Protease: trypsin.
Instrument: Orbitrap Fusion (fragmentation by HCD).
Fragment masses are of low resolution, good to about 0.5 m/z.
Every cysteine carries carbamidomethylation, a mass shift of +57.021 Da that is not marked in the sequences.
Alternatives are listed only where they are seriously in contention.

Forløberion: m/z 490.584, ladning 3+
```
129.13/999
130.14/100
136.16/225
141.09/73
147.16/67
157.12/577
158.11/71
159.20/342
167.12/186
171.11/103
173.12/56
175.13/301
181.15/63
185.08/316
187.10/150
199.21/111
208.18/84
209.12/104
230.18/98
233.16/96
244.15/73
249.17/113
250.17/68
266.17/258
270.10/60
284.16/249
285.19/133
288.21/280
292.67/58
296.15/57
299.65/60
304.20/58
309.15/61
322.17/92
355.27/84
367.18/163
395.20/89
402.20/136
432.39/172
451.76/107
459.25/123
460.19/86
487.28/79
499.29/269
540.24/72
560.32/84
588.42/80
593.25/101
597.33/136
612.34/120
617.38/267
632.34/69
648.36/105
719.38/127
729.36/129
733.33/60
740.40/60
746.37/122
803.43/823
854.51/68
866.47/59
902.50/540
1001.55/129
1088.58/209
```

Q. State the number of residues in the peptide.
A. The peptide has 14 residues.

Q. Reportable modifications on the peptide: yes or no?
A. None.

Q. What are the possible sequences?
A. {"GVQPSVVGEGTHFR": "99%"}

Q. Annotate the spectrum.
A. a2+ = 129.13; b2+ = 157.12; y1+ = 175.13; y3++ = 230.18; y2-H2O+ = 304.20; y5++ = 309.15; y2+ = 322.17; y7++ = 402.20; y8++ = 451.76; y3+ = 459.25; y4+ = 560.32; y11++ = 593.25; y5+ = 617.38; b13++ or y12-H2O++ = 648.36; y6-NH3+ = 729.36; y6+ = 746.37; y7+ = 803.43; y8+ = 902.50; y9+ = 1001.55; y10+ = 1088.58

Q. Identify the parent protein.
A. Prohibitin (AB1Y20_019084, A0AB34JQD1), residues 45 to 58.

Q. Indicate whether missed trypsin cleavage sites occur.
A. There are none.

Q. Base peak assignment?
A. You are looking at a2+ at m/z 129.13, which corresponds to the first 2 residues (GV), charge 1+, minus CO.

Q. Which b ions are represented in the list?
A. b2.